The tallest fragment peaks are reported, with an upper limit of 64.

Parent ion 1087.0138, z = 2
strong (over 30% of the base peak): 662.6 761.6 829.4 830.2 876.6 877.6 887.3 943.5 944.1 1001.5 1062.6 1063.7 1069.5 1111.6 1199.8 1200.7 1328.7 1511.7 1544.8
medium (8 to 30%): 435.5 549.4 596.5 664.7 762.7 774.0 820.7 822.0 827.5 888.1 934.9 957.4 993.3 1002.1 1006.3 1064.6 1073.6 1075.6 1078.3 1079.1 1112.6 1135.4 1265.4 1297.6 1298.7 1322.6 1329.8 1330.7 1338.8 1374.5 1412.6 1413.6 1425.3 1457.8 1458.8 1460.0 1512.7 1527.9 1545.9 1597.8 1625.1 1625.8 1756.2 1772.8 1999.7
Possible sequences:
* GDDIDLSEEHWDVINFLR	high, 99%
Modified residues: none
Theoretical neutral mass: 2172.0124 Da
Bond coverage: 13 of 17
Neutral mass: 2172.013 Da
Residues whose order the peaks leave open: G1-D2, D3-I4, F16-R18
Matched peaks: 1062.6 = y8, 1001.5 = y16(2+), 1063.7 = y8 isotope, 1199.8 = y9, 761.6 = y6, 876.6 = y7, 1111.6 = b10, 887.3 = y14(2+), 1328.7 = y10, 1200.7 = y9 isotope, 1544.8 = y12, 829.4 = y13(2+), 943.5 = y15(2+) or b16(2+), 662.6 = y5, 1511.7 = b13, 877.6 = y7 isotope, 1297.6 = b11, 549.4 = y4, 1457.8 = y11, 1112.6 = b10 isotope, 1545.9 = y12 isotope, 1512.7 = b13 isotope, 1458.8 = y11 isotope, 1078.3 = precursor-H2O(2+), 1412.6 = b12, 1298.7 = b11 isotope, 820.7 = y13-H2O(2+), 1329.8 = y10 isotope, 762.7 = y6 isotope, 1772.8 = y14, 827.5 = b8-H2O, 435.5 = y3

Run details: The study's record names Bathymodiolus thermophilus and Bathymodiolus azoricus. The sample: material: gill tissue. Proteolytic enzyme: trypsin. Fragment masses are of low resolution, good to about 0.5 m/z.